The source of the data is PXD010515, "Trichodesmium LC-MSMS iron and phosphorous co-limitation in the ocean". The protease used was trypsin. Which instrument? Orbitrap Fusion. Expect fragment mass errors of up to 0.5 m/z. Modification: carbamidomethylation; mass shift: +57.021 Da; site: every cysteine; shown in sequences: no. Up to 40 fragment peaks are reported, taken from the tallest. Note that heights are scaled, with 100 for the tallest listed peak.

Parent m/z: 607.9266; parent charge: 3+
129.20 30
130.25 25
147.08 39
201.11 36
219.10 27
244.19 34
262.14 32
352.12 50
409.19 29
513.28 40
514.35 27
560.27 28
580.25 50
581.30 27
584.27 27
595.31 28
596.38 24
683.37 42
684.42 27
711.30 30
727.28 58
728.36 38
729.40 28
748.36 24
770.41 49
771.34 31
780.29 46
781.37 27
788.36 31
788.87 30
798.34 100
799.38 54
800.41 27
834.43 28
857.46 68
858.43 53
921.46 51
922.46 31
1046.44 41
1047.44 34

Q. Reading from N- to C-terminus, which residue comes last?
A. That is lysine (K).

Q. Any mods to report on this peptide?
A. No modifications to list.

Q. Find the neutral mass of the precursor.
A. First m/z − 1.00728, then × 3: 1820.758 Da.

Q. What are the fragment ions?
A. 147.08 (y1 +K), 262.14 (y2 +D), 409.19 (y3 +F), 595.31 (y4 +W), 780.29 (y6 +GQ), 1046.44 (y8 +HE), 711.30 (y11 2+ +NNF), 788.36 (y13 2+ +GP), 219.10 (a2), 781.37 (y6 isotope), 1047.44 (y8 isotope)

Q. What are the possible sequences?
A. MDGPNNFHEGQWFDK, high